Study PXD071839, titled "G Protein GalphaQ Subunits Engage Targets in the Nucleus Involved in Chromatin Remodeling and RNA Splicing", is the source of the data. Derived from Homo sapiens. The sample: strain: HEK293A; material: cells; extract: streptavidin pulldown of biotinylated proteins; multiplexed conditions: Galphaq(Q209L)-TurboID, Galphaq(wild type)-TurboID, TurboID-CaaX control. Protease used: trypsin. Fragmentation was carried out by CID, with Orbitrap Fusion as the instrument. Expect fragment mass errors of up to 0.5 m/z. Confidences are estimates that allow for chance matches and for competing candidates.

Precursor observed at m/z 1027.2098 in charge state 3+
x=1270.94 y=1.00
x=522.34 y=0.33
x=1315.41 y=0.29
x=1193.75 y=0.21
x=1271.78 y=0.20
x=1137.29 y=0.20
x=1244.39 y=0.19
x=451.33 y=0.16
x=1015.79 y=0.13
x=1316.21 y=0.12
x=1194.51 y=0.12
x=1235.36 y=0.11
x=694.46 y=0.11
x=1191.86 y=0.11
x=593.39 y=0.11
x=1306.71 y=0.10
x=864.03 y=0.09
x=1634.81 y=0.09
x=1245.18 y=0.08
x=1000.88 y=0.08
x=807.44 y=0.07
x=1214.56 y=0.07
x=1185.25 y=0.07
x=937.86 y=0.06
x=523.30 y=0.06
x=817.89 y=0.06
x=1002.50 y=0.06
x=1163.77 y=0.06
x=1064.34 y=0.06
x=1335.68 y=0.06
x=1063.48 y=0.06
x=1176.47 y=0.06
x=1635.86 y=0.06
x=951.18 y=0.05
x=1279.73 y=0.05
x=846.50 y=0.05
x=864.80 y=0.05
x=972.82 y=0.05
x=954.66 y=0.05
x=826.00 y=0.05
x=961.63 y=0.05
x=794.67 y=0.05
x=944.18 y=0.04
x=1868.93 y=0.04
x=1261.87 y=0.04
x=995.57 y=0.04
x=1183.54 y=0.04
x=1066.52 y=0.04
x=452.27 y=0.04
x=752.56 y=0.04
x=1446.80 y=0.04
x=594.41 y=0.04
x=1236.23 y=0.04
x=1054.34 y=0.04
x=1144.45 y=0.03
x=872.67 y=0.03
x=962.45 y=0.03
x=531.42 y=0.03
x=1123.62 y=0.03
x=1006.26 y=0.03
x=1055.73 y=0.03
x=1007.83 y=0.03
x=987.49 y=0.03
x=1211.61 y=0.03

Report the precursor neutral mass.
It comes to 3078.608 Da, via (m/z − 1.00728) × 3.

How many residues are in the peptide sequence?
23 residues.

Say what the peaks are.
y1 451.33
y1 iso1 452.27
y2 522.34
y2 iso1 523.30
b2 531.42
y3 593.39
y3 iso1 594.41
y4 694.46
b12-H2O++ 752.56
y5 807.44
b13++ 817.89
b5 846.50
y13-H2O++ 864.03
y6 954.66
b6 961.63
b6 iso1 962.45
b17++ 1063.48
y7-NH3 1066.52
b18++ 1137.29
b19++ 1193.75
y8 1211.61
b20-H2O++ 1235.36
b20++ 1244.39
b21-H2O++ 1270.94
b21++ 1279.73
b22++ 1315.41
b10 1335.68
b13 1634.81
b13 iso1 1635.86
b15 1868.93

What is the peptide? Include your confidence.
(+304.21)-LISEVDSDGDGEISFQEFLTAAK(+304.21), 0.99

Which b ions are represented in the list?
b2, b5, b6, b10, b13, b15, b17, b18, b19, b20, b21 and b22.

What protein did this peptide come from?
Calmodulin-like protein 5 (CALML5, Q9NZT1), residues 52 to 74.

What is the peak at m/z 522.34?
m/z 522.34: y2, the last 2 residues (AK), charge 1+.